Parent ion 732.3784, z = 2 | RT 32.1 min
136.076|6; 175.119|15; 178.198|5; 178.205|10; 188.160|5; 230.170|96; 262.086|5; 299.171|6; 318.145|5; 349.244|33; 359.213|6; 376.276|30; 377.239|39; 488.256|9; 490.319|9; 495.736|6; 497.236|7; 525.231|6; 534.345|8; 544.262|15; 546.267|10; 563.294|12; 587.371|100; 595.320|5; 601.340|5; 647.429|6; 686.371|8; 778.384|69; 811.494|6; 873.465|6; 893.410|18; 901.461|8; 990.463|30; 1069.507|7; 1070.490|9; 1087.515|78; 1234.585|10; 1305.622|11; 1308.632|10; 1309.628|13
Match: (tmt)-FPPDGSAPYGAR (confidence 99%)
Modified residues: a TMT 6/10/11-plex tag on the N-terminus
Formula: C64[13C]4H99N16[15N]O19
Precursor mass error: +1.0 ppm
Intensity explained: 64%
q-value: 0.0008
Fragment assignments: y1 (175.119); y5 (563.294); y8 (778.384); y9 (893.410); y10 (990.463); y10++ (495.736); y11 (1087.515); y11++ (544.262); b1 (377.239); b4 (686.371); b7 (901.461); y5-NH3 (546.267); y11-H2O (1069.507); y11-NH3 (1070.490); a1 (349.244); a7 (873.465); internal PYG (318.145); internal PPDGSA (525.231); imm Y (136.076); tag ion (230.170)

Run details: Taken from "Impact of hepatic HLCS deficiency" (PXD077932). The sample was prepared from Mus musculus. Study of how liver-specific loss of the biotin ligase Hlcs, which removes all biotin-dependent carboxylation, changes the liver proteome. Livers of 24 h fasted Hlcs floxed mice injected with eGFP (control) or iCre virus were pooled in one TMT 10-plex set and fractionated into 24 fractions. Sample details: run type: fraction series; material: liver; genotype: Hlcs floxed; time: 24 h fasted; tmt mix: eGFP-injected control and iCre-injected Hlcs liver knockout; fraction: 1. For digestion, trypsin was used. Acquisition: HCD on Orbitrap Fusion Lumos.